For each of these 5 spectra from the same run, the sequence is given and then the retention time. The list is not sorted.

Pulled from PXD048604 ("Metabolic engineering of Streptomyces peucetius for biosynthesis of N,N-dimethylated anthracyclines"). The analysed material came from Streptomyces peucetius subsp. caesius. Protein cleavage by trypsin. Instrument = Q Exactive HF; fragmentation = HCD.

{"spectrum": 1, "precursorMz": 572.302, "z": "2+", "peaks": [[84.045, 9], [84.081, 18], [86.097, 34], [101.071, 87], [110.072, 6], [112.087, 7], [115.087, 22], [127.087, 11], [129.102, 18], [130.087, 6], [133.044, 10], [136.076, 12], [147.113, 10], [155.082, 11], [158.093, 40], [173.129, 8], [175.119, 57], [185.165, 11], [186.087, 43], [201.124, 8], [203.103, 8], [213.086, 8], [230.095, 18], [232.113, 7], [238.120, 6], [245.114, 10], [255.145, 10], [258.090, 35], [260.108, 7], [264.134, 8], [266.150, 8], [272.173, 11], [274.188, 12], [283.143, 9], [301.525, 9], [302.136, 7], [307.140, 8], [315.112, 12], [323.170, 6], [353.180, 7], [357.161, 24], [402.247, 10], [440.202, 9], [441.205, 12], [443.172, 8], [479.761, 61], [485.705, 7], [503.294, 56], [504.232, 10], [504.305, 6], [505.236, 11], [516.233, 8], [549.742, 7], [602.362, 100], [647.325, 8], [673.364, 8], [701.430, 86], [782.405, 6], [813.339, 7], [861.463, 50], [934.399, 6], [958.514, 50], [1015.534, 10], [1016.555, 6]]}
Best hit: [Carbamidomethyl]-AGPC[Carbamidomethyl]VVTQVR
Estimated probability: 90%
Labelled peaks:
m/z 84.05: immonium Q-NH3
m/z 101.07: a1
m/z 112.09: immonium R-NH3
m/z 127.09: internal-GP-CO
m/z 133.04: immonium C(cam)
m/z 155.08: internal-GP
m/z 158.09: a2
m/z 173.13: internal-VT-CO
m/z 175.12: y1
m/z 186.09: b2
m/z 201.12: internal-VT
m/z 230.10: internal-PC[Carbamidomethyl]-CO
m/z 232.11: internal-C[Carbamidomethyl]V-CO
m/z 255.15: a3
m/z 258.09: internal-PC[Carbamidomethyl]
m/z 260.11: internal-C[Carbamidomethyl]V
m/z 274.19: y2
m/z 283.14: b3
m/z 315.11: internal-GPC[Carbamidomethyl]
m/z 357.16: internal-PC[Carbamidomethyl]V
m/z 402.25: y3
m/z 443.17: b4
m/z 479.76: y8++
m/z 503.29: y4
m/z 602.36: y5
m/z 701.43: y6
m/z 861.46: y7
m/z 958.51: y8
m/z 1015.53: y9
Eluted at 28.2 min

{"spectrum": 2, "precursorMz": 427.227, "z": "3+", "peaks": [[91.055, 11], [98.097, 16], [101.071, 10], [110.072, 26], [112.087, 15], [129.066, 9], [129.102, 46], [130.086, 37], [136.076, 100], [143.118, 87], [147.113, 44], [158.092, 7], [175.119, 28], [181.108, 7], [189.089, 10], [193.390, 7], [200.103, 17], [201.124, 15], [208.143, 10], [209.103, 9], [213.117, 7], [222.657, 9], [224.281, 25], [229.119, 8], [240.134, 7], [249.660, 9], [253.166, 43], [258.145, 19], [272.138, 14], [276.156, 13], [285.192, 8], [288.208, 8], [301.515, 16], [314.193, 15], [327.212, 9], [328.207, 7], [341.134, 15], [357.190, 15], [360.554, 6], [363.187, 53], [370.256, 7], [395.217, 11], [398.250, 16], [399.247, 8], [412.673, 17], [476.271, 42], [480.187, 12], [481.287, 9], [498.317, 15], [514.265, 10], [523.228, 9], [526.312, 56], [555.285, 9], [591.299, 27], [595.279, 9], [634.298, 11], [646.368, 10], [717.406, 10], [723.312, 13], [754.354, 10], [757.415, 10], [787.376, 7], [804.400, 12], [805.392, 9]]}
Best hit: [Carbamidomethyl]-LRAQYDISEK
Estimated probability: 85%
Labelled peaks:
m/z 101.07: immonium Q
m/z 112.09: immonium R-NH3
m/z 129.10: y1-H2O
m/z 130.09: y1-NH3
m/z 136.08: immonium Y
m/z 143.12: a1
m/z 147.11: y1
m/z 200.10: internal-AQ
m/z 201.12: internal-IS
m/z 229.12: internal-DI
m/z 258.15: y2-H2O
m/z 276.16: y2
m/z 327.21: b2
m/z 363.19: y3
m/z 370.26: a3
m/z 398.25: b3
m/z 476.27: y4
m/z 498.32: a4
m/z 526.31: b4
m/z 555.29: y9++
m/z 591.30: y5
m/z 754.35: y6
m/z 787.38: b6-NH3
m/z 804.40: b6
Eluted at 26.0 min

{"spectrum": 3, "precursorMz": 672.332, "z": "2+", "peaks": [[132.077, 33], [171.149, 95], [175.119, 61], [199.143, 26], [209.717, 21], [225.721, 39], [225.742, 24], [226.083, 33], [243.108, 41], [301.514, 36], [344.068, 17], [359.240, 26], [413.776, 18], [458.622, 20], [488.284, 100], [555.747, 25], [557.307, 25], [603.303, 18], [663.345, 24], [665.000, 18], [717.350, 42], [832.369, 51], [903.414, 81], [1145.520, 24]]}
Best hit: VVNQADNN[Deamidated]ELAR
Estimated probability: 95%
Labelled peaks:
m/z 171.15: a2
m/z 175.12: y1
m/z 199.14: b2
m/z 243.11: internal-NQ
m/z 359.24: y3
m/z 488.28: y4
m/z 603.30: y5
m/z 717.35: y6
m/z 832.37: y7
m/z 903.41: y8
m/z 1145.52: y10
Eluted at 21.4 min

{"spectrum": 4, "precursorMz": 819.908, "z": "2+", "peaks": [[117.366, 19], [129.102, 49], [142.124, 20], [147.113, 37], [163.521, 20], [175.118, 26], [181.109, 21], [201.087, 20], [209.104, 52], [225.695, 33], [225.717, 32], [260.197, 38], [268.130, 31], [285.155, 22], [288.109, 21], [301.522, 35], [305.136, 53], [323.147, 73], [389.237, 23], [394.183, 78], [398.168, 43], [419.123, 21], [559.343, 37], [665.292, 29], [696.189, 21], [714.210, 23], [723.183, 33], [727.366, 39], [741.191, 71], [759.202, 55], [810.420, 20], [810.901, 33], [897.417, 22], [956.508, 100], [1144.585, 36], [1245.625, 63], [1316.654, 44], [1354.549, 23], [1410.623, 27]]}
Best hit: NAHATSTPQGDVAEIK
Estimated probability: 99%
Labelled peaks:
m/z 129.10: y1-H2O
m/z 147.11: y1
m/z 181.11: internal-AH-CO
m/z 201.09: internal-AE
m/z 209.10: internal-AH
m/z 260.20: y2
m/z 305.14: b3-H2O
m/z 323.15: b3
m/z 389.24: y3
m/z 394.18: b4
m/z 398.17: internal-PQGD
m/z 559.34: y5
m/z 665.29: b7-H2O
m/z 727.37: y14++
m/z 810.90: p-H2O++
m/z 956.51: y9
m/z 1144.59: y11
m/z 1245.63: y12
m/z 1316.65: y13
Eluted at 25.3 min

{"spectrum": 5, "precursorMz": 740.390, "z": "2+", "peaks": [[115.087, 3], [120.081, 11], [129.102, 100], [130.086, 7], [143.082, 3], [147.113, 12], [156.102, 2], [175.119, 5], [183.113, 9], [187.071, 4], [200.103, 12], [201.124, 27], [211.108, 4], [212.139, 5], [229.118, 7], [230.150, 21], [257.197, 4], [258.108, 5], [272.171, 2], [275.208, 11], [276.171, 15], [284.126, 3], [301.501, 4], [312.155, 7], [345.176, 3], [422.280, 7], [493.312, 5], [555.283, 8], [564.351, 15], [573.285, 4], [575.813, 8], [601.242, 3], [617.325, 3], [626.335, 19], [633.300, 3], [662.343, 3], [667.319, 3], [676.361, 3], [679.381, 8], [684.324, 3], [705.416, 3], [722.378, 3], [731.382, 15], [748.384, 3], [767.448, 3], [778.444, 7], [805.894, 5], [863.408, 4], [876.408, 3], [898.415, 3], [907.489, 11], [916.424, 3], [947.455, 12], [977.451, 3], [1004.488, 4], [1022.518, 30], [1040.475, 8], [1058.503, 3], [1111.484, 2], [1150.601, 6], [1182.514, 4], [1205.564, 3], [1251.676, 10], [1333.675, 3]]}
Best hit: EVTKDEVN[Deamidated]AAFKK
Estimated probability: 99%
Labelled peaks:
m/z 115.09: internal-AA-CO
m/z 120.08: immonium F
m/z 129.10: y1-H2O
m/z 130.09: y1-NH3
m/z 143.08: internal-AA
m/z 147.11: y1
m/z 187.07: internal-N[Deamidated]A
m/z 201.12: a2
m/z 211.11: b2-H2O
m/z 212.14: internal-TK-H2O
m/z 229.12: b2
m/z 230.15: internal-TK
m/z 257.20: y2-H2O
m/z 258.11: internal-N[Deamidated]AA
m/z 275.21: y2
m/z 276.17: internal-FK
m/z 312.16: b3-H2O
m/z 345.18: internal-TKD
m/z 422.28: y3
m/z 493.31: y4
m/z 555.28: b5-H2O
m/z 564.35: y5
m/z 573.29: b5
m/z 575.81: y10++
m/z 617.33: y11-H2O++
m/z 626.34: y11++
m/z 662.34: y6-NH3
m/z 679.38: y6
m/z 684.32: b6-H2O
m/z 731.38: p-H2O++
m/z 778.44: y7
m/z 898.42: b8-H2O
m/z 907.49: y8
m/z 916.42: b8
m/z 1004.49: y9-H2O
m/z 1022.52: y9
m/z 1040.48: b10-H2O
m/z 1058.50: b10
m/z 1150.60: y10
m/z 1205.56: b11
m/z 1251.68: y11
m/z 1333.68: b12
Eluted at 28.0 min